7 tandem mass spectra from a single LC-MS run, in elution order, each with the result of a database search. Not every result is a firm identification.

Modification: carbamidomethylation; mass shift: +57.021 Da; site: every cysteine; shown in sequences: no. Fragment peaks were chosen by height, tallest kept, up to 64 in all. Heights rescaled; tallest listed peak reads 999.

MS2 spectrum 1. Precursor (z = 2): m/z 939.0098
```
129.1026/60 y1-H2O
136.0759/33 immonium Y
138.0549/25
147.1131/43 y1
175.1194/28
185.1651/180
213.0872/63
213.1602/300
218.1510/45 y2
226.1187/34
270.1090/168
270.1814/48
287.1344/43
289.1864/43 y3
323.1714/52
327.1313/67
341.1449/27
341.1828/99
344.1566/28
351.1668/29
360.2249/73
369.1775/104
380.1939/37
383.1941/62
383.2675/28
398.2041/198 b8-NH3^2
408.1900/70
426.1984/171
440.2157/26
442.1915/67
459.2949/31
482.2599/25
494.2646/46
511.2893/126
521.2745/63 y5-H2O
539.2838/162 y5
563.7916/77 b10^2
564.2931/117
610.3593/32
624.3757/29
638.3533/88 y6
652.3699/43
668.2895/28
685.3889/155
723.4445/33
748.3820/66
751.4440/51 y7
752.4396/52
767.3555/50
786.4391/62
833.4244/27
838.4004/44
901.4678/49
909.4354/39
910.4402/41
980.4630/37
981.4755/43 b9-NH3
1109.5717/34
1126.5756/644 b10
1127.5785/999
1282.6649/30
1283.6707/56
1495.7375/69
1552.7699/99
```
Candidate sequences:
  KANPKEGSWQIVSYAAK | low

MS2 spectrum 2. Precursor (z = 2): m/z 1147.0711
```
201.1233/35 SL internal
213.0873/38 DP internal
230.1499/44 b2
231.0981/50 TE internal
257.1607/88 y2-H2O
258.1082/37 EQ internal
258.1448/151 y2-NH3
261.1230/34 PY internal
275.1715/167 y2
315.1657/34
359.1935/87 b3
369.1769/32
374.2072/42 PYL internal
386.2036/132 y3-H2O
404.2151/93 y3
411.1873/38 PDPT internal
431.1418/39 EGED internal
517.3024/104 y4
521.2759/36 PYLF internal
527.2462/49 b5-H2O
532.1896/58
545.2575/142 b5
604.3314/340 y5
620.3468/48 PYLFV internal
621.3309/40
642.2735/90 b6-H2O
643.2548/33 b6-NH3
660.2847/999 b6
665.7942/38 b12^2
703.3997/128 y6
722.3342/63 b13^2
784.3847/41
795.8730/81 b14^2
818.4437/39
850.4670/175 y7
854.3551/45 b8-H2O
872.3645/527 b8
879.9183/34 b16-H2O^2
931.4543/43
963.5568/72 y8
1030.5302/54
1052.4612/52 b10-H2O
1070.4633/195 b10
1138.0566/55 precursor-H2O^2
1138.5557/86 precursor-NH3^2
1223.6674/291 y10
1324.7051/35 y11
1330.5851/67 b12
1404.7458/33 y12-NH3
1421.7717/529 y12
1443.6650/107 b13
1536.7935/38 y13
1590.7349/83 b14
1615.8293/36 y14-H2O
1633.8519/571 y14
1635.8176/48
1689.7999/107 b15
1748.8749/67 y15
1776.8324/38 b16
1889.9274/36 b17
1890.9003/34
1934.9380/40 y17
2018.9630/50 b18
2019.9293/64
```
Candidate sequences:
  KTEGEDPDPTPYLFVSLEQK | very high
Source protein: Myosin heavy chain isoform L (Mhc, A0A1B1NJ80)

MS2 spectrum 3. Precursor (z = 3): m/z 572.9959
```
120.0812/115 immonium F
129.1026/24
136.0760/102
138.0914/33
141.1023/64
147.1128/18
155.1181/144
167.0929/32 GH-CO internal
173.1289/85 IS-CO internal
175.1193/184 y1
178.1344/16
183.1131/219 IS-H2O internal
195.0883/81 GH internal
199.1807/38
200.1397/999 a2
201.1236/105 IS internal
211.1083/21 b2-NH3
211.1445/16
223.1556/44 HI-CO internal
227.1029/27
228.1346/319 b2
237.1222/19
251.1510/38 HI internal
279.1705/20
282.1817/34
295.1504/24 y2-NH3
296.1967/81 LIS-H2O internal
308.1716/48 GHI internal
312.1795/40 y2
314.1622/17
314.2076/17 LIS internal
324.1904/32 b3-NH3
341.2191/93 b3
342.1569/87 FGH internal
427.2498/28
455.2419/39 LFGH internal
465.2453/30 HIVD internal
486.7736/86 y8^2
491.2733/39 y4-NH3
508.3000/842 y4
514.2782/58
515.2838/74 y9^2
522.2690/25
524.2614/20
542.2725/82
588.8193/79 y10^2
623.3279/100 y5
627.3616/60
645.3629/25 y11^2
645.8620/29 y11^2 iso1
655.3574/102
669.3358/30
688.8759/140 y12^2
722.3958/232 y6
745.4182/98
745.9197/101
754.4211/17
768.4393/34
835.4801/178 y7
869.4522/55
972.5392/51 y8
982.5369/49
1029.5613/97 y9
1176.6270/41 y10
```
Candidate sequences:
  NLISLFGHIVDPVHR | very high

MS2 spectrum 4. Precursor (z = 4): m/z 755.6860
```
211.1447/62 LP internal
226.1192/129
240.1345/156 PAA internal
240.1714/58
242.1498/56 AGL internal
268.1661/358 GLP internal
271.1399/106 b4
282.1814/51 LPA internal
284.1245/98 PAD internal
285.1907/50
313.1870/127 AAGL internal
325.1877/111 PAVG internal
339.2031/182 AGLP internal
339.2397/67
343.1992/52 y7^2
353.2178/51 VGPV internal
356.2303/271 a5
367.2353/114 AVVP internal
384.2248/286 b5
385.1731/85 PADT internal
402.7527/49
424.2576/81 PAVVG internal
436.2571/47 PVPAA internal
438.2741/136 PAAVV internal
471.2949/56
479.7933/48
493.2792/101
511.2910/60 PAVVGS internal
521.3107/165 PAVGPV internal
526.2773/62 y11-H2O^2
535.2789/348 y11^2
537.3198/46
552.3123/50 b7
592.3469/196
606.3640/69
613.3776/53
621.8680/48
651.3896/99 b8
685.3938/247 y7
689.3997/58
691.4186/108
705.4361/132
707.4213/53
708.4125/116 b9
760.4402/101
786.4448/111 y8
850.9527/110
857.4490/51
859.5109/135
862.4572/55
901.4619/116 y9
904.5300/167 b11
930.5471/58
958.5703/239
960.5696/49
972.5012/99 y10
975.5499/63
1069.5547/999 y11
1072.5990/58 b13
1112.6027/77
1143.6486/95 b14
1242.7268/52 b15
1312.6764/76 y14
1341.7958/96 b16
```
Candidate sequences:
  AAAGLPAVGPVPAAVVPAVVGSVPADTPEVAAAK | high
Source protein: Cuticle protein 18.7 (P82165)

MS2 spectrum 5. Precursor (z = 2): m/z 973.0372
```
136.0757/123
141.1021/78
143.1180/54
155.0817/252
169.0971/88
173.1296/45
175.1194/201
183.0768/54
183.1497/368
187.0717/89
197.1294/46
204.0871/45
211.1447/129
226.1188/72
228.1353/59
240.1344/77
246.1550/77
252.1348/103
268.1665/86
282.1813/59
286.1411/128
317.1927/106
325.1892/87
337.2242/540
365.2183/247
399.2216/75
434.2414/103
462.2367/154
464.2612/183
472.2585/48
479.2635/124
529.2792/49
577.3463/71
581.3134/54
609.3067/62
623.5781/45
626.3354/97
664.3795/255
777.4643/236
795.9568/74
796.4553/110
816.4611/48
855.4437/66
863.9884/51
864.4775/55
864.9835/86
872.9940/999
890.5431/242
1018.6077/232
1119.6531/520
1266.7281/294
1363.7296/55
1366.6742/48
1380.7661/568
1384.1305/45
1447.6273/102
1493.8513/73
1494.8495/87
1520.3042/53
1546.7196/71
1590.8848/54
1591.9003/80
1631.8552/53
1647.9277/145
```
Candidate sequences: unassigned

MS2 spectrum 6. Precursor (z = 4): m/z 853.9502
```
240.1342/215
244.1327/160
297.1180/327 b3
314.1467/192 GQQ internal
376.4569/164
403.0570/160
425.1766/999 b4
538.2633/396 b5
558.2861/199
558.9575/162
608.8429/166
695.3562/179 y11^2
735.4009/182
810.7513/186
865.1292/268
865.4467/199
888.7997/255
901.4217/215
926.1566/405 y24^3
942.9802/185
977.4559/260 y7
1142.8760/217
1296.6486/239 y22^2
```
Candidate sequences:
  (-17.03)-QGQQLVLAYGLADSVRVEIADLIM(+15.99)HFDQKR | low

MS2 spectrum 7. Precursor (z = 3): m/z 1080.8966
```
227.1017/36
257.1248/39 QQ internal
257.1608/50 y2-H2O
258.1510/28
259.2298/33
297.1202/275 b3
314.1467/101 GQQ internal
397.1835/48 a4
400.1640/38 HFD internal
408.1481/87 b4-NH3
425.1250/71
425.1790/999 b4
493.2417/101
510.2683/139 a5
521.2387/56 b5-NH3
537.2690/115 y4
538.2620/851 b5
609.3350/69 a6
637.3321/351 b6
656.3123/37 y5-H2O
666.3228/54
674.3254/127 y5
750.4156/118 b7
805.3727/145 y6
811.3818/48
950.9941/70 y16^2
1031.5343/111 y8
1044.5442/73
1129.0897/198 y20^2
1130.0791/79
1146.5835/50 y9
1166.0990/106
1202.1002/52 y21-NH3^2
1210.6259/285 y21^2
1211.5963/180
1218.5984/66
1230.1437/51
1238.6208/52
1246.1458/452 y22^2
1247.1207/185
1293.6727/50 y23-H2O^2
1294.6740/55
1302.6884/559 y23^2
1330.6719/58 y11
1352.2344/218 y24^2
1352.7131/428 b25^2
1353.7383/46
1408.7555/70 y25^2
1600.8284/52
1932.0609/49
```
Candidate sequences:
  (-17.03)-QGQQLVLAYGLADSVRVEIADLIMHFDQK | very high
Source protein: Vitellogenin B (A0A4Y5R7W2)

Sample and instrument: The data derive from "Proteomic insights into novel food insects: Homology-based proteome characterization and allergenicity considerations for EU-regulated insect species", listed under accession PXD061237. Six edible insect species were profiled by nanoflow LC-MS/MS to build homology-based protein databases and detect allergens. The design compares species rather than treatments. The enzyme used for digestion was trypsin. Recorded on Q Exactive HF.